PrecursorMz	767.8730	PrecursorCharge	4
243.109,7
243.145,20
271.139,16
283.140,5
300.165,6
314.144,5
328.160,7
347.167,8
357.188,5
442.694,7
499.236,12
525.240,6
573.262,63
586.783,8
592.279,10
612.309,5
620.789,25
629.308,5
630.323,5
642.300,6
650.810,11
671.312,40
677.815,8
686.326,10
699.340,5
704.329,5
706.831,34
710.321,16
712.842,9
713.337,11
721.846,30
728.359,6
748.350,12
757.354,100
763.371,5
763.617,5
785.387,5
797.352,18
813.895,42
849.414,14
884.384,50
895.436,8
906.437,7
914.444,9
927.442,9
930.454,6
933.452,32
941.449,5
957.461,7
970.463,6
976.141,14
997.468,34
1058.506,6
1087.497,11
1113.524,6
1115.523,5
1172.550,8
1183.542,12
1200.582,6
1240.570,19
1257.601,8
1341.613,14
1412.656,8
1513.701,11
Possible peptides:
1. AAGAGGGTTAKDELGNAITATGWLSSHPEGDR | 0.99
Modified residues: none | Formula: C128H202N40O48 | Theoretical neutral mass: 3067.4595 Da | Matched intensity: 87% | Cleavages seen: 22 of 31 | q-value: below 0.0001
Matched peaks:
int GNA: 243.109
a4: 243.145
b4: 271.139
a5: 300.165
b5: 328.160
y3: 347.167
y8++: 442.694
y9++: 499.236
b8-H2O: 525.240
y5: 573.262
y10++: 592.279
y11++: 620.789
b15++: 629.308
y12++: 671.312
b16-NH3++: 677.815
b16++: 686.326
y13++: 706.831
y6: 710.321
b17-H2O++: 712.842
b17-NH3++: 713.337
b17++: 721.846
y14-H2O++: 748.350
y14++: 757.354
p-H2O++++: 763.371
p-NH3++++: 763.617
y22+++: 785.387
y7: 797.352
y15++: 813.895
y16++: 849.414
y8: 884.384
y26+++: 895.436
y17++: 906.437
y27+++: 914.444
y28+++: 933.452
y30+++: 976.141
y9: 997.468
b13: 1087.497
y21++: 1113.524
y10: 1183.542
b14: 1200.582
y11: 1240.570
b15: 1257.601
y12: 1341.613
y13: 1412.656
y14: 1513.701

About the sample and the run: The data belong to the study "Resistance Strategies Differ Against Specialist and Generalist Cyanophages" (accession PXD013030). The sample: organism: Synechococcus; treatment: cyanophage infection. Digestion protease: trypsin. MS/MS on Q Exactive, fragmentation by HCD.